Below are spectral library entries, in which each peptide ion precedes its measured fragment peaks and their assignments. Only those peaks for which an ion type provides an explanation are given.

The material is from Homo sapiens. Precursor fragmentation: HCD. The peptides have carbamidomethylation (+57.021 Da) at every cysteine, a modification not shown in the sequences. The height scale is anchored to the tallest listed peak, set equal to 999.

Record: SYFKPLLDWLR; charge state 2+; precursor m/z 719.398
* 912.5309 <999> <y7>
* 120.0811 <591> <immonium F>
* 223.1081 <535> <a2>
* 251.1028 <323> <b2>
* 136.0759 <279> <immonium Y>
* 474.2823 <277> <y3>
* 175.1199 <232> <y1>
* 276.1710 <217> <FK internal>
* 211.1443 <130> <PL internal>
* 183.1495 <121> <PL-CO internal>
* 439.2542 <105> <PLLD internal>
* 702.3925 <84> <y5>
* 1040.6272 <84> <y8>
* 159.0923 <72> <immonium W>
* 201.1235 <68> <LD-CO internal>
* 1187.6871 <40> <y9>
* 815.4799 <39> <y6>
* 625.3353 <38> <PLLDW internal>
* 158.0934 <37> <y1-NH3>
* 895.5129 <33> <y7-NH3>
* 229.1184 <31> <LD internal>
* 288.2021 <30> <y2>
* 312.1585 <27> <b5²⁺>
* 457.2551 <26> <y3-NH3>
* 271.1778 <25> <y2-NH3>
* 589.3092 <24> <y4>
* 456.7697 <24> <y7²⁺>
Match probability: 0.99